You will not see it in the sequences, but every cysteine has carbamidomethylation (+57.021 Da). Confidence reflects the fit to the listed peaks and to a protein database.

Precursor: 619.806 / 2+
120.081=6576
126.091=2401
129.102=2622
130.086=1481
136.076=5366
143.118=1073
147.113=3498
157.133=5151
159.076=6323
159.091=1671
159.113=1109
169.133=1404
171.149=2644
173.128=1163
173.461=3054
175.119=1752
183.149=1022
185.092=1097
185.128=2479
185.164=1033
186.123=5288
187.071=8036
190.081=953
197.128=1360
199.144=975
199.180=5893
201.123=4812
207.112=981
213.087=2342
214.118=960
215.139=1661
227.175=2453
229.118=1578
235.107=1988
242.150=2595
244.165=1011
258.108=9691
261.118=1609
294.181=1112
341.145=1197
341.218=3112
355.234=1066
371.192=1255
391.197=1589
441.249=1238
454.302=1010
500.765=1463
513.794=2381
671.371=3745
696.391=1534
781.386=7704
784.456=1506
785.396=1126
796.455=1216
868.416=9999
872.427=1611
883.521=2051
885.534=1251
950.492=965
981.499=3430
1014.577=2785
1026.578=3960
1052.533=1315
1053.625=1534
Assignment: DAALSPQDFFK (99%)
Chemical formula: C57H83N13O18
Intensity explained: 40%
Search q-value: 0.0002
Precursor neutral mass: 1237.597 Da
What each peak is: 868.416 [y7], 258.108 [b3], 187.071 [b2], 781.386 [y6], 120.081 [imm. F], 159.076 [a2], 147.113 [y1], 981.499 [y8], 129.102 [y1-H2O], 391.197 [y6^2], 130.086 [y1-NH3], 1052.533 [y9], 371.192 [b4], 441.249 [y3], 341.145 [internal PQD], 294.181 [y2]

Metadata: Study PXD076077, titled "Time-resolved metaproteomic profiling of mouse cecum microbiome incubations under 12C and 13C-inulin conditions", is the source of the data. The proteins were cleaved with trypsin. Spectra from Orbitrap Fusion, fragmentation method HCD.